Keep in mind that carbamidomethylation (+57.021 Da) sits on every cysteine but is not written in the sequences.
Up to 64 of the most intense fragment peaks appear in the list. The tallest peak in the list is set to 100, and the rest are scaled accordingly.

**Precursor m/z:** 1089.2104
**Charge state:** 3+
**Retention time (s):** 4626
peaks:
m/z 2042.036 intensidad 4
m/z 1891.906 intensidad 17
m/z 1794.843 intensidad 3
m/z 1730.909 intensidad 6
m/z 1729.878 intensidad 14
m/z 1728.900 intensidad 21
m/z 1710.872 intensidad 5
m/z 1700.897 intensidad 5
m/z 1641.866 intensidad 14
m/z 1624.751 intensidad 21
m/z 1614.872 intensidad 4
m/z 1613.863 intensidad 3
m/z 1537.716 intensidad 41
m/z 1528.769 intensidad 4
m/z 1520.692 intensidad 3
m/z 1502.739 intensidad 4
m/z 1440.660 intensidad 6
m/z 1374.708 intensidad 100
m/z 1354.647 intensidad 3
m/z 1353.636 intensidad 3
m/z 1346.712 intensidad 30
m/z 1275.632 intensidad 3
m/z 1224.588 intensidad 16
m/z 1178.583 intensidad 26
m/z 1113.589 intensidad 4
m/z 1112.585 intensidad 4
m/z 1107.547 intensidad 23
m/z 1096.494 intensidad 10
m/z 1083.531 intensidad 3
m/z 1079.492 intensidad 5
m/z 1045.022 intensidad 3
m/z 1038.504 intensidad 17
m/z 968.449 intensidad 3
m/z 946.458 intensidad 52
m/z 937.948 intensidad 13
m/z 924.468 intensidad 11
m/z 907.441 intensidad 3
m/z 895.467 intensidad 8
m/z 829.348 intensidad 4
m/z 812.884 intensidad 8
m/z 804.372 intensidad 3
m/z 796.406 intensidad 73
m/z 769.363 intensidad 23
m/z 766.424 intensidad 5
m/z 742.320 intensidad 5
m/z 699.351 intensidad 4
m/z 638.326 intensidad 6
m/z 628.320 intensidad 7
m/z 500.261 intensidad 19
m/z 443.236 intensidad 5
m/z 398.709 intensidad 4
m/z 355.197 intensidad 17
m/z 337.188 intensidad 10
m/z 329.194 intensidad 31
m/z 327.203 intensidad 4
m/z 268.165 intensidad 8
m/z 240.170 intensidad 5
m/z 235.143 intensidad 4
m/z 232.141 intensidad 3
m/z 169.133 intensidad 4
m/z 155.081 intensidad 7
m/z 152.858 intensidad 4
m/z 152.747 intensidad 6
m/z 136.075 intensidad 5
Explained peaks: {"y2 +GR": 232.141, "y3 +P": 329.194, "y4 +N": 443.236, "y5 +G": 500.261, "y6 +Q": 628.320, "y7 +A": 699.351, "y8 +P": 796.406, "y8++": 398.709, "y9 +Q": 924.468, "y10 +N": 1038.504, "y11 +W": 1224.588, "y12 +E": 1353.636, "y13 +S": 1440.660, "y14 +P": 1537.716, "y14++": 769.363, "y15 +S": 1624.751, "y15++": 812.884, "y17 +GL": 1794.843, "y18 +P": 1891.906, "y18++": 946.458, "b6": 766.424, "b7 +E": 895.467, "b9 +PD": 1107.547, "b10 +A": 1178.583, "b11 +P": 1275.632, "b11++": 638.326, "b12 +V": 1374.708, "b14 +PG": 1528.769, "b15 +L": 1641.866, "b16 +S": 1728.900, "b19 +PSE": 2042.036, "y9-NH3": 907.441, "y14-NH3": 1520.692, "y15-NH3++": 804.372, "y18-NH3++": 937.948, "b16-H2O": 1710.872, "a2": 235.143, "a12": 1346.712, "a15": 1613.863, "a16": 1700.897, "parent-NH3+++": 1083.531, "internal-PG": 155.081, "internal-APV": 268.165, "internal-PGLS": 355.197, "internal-PSEWNQ": 742.320, "Y immonium": 136.075, "y12 M+1": 1354.647, "a15 M+1": 1614.872}
Call: VYSLFREPDAPVPGLSPSEWNQPAQGNPGR - 99%
Chemical formula: C146H217N41O45 | Monoisotopic mass: 3264.5952 Da | Mass error: +4.3 ppm | Intensity explained: 89% | Bonds covered: 22 of 29 | Protein match: Latent-transforming growth factor beta-binding protein 2 (Ltbp2, E9QNQ3) | Location: 68-97 | Neutral mass: 3264.609 Da

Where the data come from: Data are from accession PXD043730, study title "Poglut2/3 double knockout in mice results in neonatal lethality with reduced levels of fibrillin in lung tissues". Organism of origin: Mus musculus. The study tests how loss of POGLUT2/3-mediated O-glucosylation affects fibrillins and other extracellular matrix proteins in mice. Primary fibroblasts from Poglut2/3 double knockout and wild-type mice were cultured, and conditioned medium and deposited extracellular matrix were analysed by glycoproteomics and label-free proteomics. Proteins were subjected to digestion with trypsin. Acquisition: HCD on Q Exactive.